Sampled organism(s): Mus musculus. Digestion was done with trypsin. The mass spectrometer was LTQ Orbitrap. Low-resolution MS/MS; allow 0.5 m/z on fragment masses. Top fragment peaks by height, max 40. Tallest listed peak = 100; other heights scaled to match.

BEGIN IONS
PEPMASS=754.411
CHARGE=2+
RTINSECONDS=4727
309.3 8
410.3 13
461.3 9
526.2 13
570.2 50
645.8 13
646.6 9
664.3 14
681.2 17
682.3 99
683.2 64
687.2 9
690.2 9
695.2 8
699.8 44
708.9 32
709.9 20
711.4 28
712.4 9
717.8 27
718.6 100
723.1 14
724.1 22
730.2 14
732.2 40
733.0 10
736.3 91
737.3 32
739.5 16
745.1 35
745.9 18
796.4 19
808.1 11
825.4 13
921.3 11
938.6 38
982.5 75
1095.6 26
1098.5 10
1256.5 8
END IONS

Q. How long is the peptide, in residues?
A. Its length is 13 residues.

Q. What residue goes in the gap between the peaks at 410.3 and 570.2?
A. The gap amounts to 159.9; the matching residue is cysteine (C) with carbamidomethylation at residue mass 160.0.

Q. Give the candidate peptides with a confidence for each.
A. VNQAIWLLC[+57.0215]TGAR[+6.0201] (0.99)

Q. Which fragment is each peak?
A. 309.3 -> y(3), 410.3 -> y(4), 526.2 -> b(5), 570.2 -> y(5), 695.2 -> b(6)-17, 745.1 -> precursor-18(2+), 796.4 -> y(7), 825.4 -> b(7), 938.6 -> b(8), 982.5 -> y(8), 1095.6 -> y(9), 1098.5 -> b(9), 1256.5 -> b(11)

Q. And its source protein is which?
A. Small ribosomal subunit protein uS7 (Rps5, P97461), residues 147 to 159.

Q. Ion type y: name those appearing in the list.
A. y3, y4, y5, y7, y8 and y9.

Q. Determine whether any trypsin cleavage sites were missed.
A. There are none.